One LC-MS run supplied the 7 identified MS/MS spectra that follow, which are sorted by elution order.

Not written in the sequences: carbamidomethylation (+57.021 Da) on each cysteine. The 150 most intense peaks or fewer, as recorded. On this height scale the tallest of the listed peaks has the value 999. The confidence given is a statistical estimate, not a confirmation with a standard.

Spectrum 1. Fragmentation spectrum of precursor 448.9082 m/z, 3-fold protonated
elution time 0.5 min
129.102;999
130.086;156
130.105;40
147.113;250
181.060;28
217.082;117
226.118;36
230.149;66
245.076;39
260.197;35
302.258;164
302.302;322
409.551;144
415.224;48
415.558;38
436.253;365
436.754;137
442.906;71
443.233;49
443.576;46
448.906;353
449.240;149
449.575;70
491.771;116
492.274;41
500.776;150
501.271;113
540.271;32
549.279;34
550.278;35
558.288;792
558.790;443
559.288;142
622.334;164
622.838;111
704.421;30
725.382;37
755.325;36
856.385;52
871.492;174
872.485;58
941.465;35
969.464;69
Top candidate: TKDEPQRETLK, probability 99%
Calculated monoisotopic mass: 1343.7045 Da; Cleavages seen: 6 of 10; Protein match: CD9 antigen (CD9, P21926); Location: 134-144; Precursor neutral mass: 1343.703 Da
Labelled peaks:
mz,ion
129.102,y1-18
130.086,y1-17
130.105,y1-18 M+1
147.113,y1
217.082,internal DE-28
226.118,internal PQ
230.149,b2
245.076,internal DE
260.197,y2
415.224,y10^3+
415.558,y10^3+ M+1
436.253,y7^2+
436.754,y7^2+ M+1
442.906,prec-18^3+
443.233,prec-17^3+
448.906,prec^3+
449.240,prec^3+ M+1
449.575,prec^3+ M+2
491.771,y8-18^2+
492.274,y8-18^2+ M+1
500.776,y8^2+
549.279,y9-18^2+
558.288,y9^2+
558.790,y9^2+ M+1
559.288,y9^2+ M+2
622.334,y10^2+
622.838,y10^2+ M+1
871.492,y7

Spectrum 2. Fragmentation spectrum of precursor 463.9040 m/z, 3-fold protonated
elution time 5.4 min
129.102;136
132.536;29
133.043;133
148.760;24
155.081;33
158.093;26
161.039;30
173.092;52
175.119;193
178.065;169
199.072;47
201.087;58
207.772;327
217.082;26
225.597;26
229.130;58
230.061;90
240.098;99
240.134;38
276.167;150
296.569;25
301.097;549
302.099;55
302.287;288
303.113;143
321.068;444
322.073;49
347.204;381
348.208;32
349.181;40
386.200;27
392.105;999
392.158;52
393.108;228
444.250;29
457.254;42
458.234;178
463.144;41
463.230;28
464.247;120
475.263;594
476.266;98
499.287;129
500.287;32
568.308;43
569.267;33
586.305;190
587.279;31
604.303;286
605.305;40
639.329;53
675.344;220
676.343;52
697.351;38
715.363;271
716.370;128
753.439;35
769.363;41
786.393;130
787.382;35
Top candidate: KQELSEAEQATR, probability 99%
Calculated monoisotopic mass: 1388.6896 Da; Cleavages seen: 8 of 11; Protein match: Complement C3 (C3, P01024); Location: 428-439; Precursor neutral mass: 1388.690 Da
Labelled peaks:
mz,ion
155.081,internal AT-18
158.093,y1-17
173.092,internal AT
175.119,y1
199.072,internal SE-18
201.087,internal EA
217.082,internal SE
229.130,y4-18^2+
240.134,b2-17
276.167,y2
347.204,y3
348.208,y3 M+1
349.181,b6-18^2+
386.200,b3
457.254,y4-18
458.234,prec-17^3+
475.263,y4
476.266,y4 M+1
499.287,b4
500.287,b4 M+1
568.308,b5-18
587.279,y5-17
604.303,y5
605.305,y5 M+1
675.344,y6
676.343,y6 M+1
697.351,b6-18
715.363,b6
716.370,b6 M+1
786.393,b7

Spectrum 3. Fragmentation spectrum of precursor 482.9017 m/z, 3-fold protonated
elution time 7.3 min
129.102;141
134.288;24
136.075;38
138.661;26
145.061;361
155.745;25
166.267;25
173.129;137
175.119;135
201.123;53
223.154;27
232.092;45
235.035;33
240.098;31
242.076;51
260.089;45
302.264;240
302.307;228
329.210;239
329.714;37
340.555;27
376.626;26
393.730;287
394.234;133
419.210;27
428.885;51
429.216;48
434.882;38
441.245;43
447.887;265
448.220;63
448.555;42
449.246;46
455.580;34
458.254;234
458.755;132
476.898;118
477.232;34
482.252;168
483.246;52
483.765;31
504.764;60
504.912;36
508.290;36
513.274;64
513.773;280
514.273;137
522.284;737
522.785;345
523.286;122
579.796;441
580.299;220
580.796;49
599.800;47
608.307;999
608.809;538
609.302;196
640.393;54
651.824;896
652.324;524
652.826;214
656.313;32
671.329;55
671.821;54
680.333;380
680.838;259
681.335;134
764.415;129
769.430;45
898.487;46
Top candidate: SGSGDQEEGGLRVR, probability 99%
Calculated monoisotopic mass: 1445.6859 Da; Cleavages seen: 9 of 13; Protein match: Periaxin (PRX, Q9BXM0); Location: 1423-1436; Precursor neutral mass: 1445.683 Da
Labelled peaks:
mz,ion
145.061,b2
175.119,y1
232.092,b3
242.076,internal SGD-18
260.089,internal SGD
329.210,y6^2+
329.714,y6^2+ M+1
393.730,y7^2+
394.234,y7^2+ M+1
434.882,y12^3+
449.246,y8-18^2+
458.254,y8^2+
458.755,y8^2+ M+1
476.898,prec-18^3+
477.232,prec-18^3+ M+1
513.274,y9-18^2+
513.773,y9-17^2+
514.273,y9-17^2+ M+1
522.284,y9^2+
522.785,y9^2+ M+1
523.286,y9^2+ M+2
579.796,y10^2+
580.299,y10^2+ M+1
580.796,y10^2+ M+2
599.800,y11-17^2+
608.307,y11^2+
608.809,y11^2+ M+1
640.393,y6-17
651.824,y12^2+
652.324,y12^2+ M+1
652.826,y12^2+ M+2
671.329,y13-18^2+
671.821,y13-17^2+
680.333,y13^2+
680.838,y13^2+ M+1
681.335,y13^2+ M+2
769.430,y7-17

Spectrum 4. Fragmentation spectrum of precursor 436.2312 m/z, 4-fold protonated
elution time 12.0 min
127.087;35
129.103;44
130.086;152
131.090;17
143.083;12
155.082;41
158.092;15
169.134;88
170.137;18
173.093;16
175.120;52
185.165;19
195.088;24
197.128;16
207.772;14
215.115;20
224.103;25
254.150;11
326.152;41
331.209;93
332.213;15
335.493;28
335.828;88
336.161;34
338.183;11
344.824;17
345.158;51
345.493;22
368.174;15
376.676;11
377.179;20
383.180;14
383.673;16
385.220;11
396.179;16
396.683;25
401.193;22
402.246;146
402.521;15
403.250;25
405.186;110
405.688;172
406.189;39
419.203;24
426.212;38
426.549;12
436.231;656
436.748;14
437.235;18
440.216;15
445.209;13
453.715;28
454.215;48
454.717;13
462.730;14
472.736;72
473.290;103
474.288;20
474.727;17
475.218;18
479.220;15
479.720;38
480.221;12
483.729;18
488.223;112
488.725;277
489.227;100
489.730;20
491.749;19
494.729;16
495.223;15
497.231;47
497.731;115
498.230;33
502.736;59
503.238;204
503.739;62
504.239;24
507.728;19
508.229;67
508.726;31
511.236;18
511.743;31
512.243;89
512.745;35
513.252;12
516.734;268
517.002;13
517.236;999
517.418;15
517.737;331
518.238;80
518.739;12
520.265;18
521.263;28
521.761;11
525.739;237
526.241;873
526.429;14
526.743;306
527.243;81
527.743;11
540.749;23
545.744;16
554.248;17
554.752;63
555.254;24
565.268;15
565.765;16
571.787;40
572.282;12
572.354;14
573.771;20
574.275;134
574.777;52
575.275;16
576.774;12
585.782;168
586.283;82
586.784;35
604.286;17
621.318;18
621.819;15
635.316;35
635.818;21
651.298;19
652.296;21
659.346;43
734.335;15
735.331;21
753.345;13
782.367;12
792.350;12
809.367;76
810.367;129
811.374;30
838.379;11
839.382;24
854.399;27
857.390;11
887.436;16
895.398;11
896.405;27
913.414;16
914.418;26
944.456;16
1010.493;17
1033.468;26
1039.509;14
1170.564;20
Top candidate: MGKGERVEGPEVAAGVR, probability 90%
Calculated monoisotopic mass: 1740.8941 Da; Cleavages seen: 9 of 16; Protein match: Periaxin (PRX, Q9BXM0); Location: 876-892; Precursor neutral mass: 1740.896 Da
Labelled peaks:
mz,ion
158.092,y1-17
175.120,y1
331.209,y3
332.213,y3 M+1
385.220,y4-17
402.246,y4
403.250,y4 M+1
436.231,prec^4+
472.736,b9^2+
473.290,y5
503.238,b5
504.239,b5 M+1
521.263,b10^2+
521.761,b10^2+ M+1
572.354,y6
576.774,b11-18^2+
585.782,b11^2+
586.283,b11^2+ M+1
586.784,b11^2+ M+2
635.316,b12^2+
635.818,b12^2+ M+1
887.436,b8
944.456,b9
1170.564,b11

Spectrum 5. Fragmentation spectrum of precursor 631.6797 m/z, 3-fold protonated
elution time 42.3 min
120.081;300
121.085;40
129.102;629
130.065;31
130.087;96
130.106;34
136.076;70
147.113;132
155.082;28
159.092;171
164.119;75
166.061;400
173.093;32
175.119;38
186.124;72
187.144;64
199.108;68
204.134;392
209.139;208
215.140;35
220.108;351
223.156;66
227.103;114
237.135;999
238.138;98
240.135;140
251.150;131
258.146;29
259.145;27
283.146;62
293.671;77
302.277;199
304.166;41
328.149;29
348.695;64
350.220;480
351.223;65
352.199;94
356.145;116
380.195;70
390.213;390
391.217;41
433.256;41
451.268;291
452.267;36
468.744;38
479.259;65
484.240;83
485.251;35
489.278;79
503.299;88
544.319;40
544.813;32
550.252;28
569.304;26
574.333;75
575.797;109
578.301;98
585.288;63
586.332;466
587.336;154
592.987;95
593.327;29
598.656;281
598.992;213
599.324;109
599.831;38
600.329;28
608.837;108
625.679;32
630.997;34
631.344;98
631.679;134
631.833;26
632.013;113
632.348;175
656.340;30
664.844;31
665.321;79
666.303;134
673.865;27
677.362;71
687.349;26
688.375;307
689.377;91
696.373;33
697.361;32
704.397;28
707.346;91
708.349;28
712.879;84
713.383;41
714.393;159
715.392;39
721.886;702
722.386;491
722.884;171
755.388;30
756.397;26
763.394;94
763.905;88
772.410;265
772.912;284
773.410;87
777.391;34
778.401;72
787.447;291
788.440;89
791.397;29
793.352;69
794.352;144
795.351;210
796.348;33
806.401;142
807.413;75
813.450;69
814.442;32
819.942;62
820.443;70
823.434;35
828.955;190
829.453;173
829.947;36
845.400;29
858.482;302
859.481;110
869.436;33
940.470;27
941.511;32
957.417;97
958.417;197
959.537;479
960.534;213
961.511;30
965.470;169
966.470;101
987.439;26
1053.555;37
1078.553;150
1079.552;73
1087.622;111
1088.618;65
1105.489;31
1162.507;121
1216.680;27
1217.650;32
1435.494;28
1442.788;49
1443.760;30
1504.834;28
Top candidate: VHLTPEEKTAVNALWGK, probability 99%
Calculated monoisotopic mass: 1892.0156 Da; Cleavages seen: 15 of 16; Protein match: Hemoglobin subunit delta (HBD, P02042); Location: 2-18; Precursor neutral mass: 1892.017 Da
Labelled peaks:
mz,ion
129.102,y1-18
130.087,y1-17
130.106,y1-18 M+1
147.113,y1
155.082,internal TA-18
159.092,Imm-W
173.093,internal TA
186.124,y2-18
187.144,internal LT-28
199.108,internal TP
204.134,y2
209.139,a2
215.140,internal LT
223.156,internal HL-28
227.103,internal PE
237.135,b2
238.138,b2 M+1
240.135,internal EK-18
251.150,internal HL
258.146,internal EK
328.149,internal TPE
350.220,b3
351.223,b3 M+1
352.199,internal HLT
356.145,internal PEE
390.213,y3
391.217,y3 M+1
433.256,b4-18
451.268,b4
452.267,b4 M+1
484.240,internal PEEK
485.251,internal NALW
503.299,y4
544.319,y10^2+
574.333,y5
585.288,internal PEEKT
598.656,y16^3+
598.992,y16^3+ M+1
599.324,y16^3+ M+2
608.837,y11^2+
625.679,prec-18^3+
631.679,prec^3+
632.013,prec^3+ M+1
632.348,prec^3+ M+2
664.844,y12-17^2+
677.362,b6
688.375,y6
689.377,y6 M+1
712.879,y13-18^2+
713.383,y13-18^2+ M+1
721.886,y13^2+
722.386,y13^2+ M+1
722.884,y13^2+ M+2
772.410,y14^2+
772.912,y14^2+ M+1
773.410,y14^2+ M+2
787.447,y7
806.401,b7
819.942,y15-18^2+
820.443,y15-17^2+
828.955,y15^2+
829.453,y15^2+ M+1
829.947,y15^2+ M+2
858.482,y8
859.481,y8 M+1
941.511,y9-18
959.537,y9
960.534,y9 M+1
1087.622,y10
1088.618,y10 M+1
1216.680,y11

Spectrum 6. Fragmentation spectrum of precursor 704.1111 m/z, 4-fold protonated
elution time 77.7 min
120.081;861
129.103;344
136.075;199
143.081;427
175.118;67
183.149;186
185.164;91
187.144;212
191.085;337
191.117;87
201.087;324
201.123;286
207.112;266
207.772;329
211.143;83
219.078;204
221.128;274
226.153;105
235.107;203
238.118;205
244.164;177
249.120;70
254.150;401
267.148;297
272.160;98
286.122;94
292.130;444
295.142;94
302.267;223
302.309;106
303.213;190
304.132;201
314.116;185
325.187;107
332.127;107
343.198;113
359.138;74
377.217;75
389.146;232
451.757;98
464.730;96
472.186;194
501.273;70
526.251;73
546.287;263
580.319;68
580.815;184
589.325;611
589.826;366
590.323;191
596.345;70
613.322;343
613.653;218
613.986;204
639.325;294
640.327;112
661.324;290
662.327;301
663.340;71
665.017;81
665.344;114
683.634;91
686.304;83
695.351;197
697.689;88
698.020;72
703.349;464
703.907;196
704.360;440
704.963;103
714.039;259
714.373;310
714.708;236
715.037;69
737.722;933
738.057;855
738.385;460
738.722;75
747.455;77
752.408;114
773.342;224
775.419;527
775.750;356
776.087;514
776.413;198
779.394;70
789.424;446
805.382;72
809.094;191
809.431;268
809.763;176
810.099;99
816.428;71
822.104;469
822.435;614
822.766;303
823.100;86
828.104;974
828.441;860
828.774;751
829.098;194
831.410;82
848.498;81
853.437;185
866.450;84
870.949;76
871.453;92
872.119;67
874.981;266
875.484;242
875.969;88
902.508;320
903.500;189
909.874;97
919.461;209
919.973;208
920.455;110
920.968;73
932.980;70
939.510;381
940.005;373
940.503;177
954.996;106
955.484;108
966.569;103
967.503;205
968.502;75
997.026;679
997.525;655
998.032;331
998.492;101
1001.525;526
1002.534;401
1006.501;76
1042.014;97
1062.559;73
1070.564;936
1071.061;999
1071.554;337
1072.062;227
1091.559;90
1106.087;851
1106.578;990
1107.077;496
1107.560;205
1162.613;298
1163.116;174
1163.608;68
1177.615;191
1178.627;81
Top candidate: [+42.0106]-ASMGTLAFDEYGRPFLIIKDQDRK, probability 99%
Calculated monoisotopic mass: 2812.4218 Da; Cleavages seen: 13 of 23; Protein match: T-complex protein 1 subunit epsilon (CCT5, P48643); Location: 2-25; Precursor neutral mass: 2812.415 Da
Labelled peaks:
mz,ion
120.081,Imm-F
129.103,y1-18
136.075,Imm-Y
191.085,internal SM-28
201.087,b2
219.078,internal SM
254.150,internal GTL-18
272.160,internal GTL
303.213,y2
304.132,a3
314.116,b3-18
332.127,b3
343.198,internal GTLA
389.146,b4
451.757,y7^2+
472.186,b5-18
661.324,y5
665.017,y16^3+
714.039,y17^3+
714.373,y17^3+ M+1
714.708,y17^3+ M+2
715.037,y17^3+ M+3
737.722,y18^3+
738.057,y18^3+ M+1
738.385,y18^3+ M+2
738.722,y18^3+ M+3
775.419,y19^3+
775.750,y19^3+ M+1
776.087,y19^3+ M+2
789.424,y6
809.094,y20^3+
809.431,y20^3+ M+1
809.763,y20^3+ M+2
810.099,y20^3+ M+3
828.104,y21^3+
828.441,y21^3+ M+1
828.774,y21^3+ M+2
874.981,y14^2+
875.484,y14^2+ M+1
902.508,y7
939.510,y15^2+
940.005,y15^2+ M+1
940.503,y15^2+ M+2
997.026,y16^2+
997.525,y16^2+ M+1
998.032,y16^2+ M+2
1070.564,y17^2+
1071.061,y17^2+ M+1
1071.554,y17^2+ M+2
1072.062,y17^2+ M+3
1106.087,y18^2+
1162.613,y19^2+
1163.116,y19^2+ M+1
1163.608,y19^2+ M+2

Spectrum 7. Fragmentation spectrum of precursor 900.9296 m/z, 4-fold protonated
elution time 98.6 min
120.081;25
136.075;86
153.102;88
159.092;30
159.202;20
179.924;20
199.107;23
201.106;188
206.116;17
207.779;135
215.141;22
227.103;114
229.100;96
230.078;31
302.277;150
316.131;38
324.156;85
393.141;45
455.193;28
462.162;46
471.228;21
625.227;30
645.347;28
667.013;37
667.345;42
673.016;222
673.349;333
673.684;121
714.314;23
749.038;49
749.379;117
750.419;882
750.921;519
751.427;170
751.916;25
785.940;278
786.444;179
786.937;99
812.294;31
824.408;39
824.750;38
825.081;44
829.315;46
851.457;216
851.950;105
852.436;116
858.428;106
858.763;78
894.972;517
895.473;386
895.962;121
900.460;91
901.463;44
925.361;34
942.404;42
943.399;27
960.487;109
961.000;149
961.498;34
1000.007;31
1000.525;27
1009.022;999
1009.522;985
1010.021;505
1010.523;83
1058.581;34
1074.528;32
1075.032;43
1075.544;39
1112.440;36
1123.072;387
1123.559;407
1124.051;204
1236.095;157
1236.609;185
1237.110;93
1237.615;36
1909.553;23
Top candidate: NDYSYWLSTPEPMPMSMAPITGENIRPFISR, probability 90%
Calculated monoisotopic mass: 3599.6887 Da; Cleavages seen: 14 of 30; Protein match: Collagen alpha-1(IV) chain (COL4A1, P02462); Location: 1517-1547; Precursor neutral mass: 3599.689 Da
Labelled peaks:
mz,ion
120.081,Imm-F
136.075,Imm-Y
159.092,Imm-W
199.107,internal TP
201.106,internal PM-28
215.141,internal IT
227.103,internal PE
229.100,internal PM
230.078,b2
316.131,internal PMS
324.156,internal PEP
393.141,b3
455.193,internal PEPM
462.162,b4-18
625.227,b5-18
645.347,y11^2+
673.016,y18^3+
673.349,y18^3+ M+1
673.684,y18^3+ M+2
749.038,y20^3+
749.379,y20^3+ M+1
750.419,y13^2+
750.921,y13^2+ M+1
751.427,y13^2+ M+2
785.940,y14^2+
786.444,y14^2+ M+1
812.294,b6-17
824.408,y22^3+
829.315,b6
851.457,y15^2+
894.972,y16^2+
895.473,y16^2+ M+1
925.361,b7-17
942.404,b7
943.399,b7 M+1
960.487,y17^2+
1000.007,y18-18^2+
1000.525,y18-17^2+
1009.022,y18^2+
1009.522,y18^2+ M+1
1010.021,y18^2+ M+2
1010.523,y18^2+ M+3
1074.528,y19^2+
1075.032,y19^2+ M+1
1123.072,y20^2+
1236.095,y22^2+

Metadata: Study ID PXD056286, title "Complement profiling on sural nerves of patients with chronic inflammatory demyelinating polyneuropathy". Organism: Homo sapiens. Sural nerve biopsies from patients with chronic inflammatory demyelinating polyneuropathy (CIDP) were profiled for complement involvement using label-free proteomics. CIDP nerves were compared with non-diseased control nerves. The sample: material: sural nerve. Digestion of the proteins employed trypsin. Instrument and fragmentation method: Q Exactive HF, HCD.